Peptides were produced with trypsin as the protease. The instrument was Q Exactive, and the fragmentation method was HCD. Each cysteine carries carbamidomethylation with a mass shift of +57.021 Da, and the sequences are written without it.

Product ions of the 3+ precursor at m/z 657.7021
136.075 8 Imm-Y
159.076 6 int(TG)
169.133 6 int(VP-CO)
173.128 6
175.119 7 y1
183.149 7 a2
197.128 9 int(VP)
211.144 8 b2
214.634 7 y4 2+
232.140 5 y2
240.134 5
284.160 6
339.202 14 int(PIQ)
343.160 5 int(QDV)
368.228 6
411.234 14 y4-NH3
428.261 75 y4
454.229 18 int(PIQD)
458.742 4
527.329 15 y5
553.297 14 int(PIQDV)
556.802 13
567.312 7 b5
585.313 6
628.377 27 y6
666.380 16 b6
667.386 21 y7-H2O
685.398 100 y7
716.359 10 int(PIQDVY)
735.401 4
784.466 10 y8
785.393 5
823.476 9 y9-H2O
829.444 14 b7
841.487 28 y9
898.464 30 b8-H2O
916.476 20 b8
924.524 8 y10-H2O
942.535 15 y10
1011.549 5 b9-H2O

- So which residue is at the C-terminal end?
  Arginine, i.e. R.

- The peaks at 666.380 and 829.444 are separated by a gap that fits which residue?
  Spacing 163.064 -> tyrosine (Y), residue mass 163.063.

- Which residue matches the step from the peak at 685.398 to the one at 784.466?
  The spacing comes out at 99.068. That corresponds to valine (V), residue mass 99.068.

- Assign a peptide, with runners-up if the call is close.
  {"IPIQDVYSITGVGTVPVGR": 0.99}

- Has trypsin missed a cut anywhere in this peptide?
  No missed cleavages.

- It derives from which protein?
  Elongation factor 1-alpha (tuf, O27132, Methanothermobacter thermautotrophicus), residues 217 to 235.

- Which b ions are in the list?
  b2, b5, b6, b7 and b8.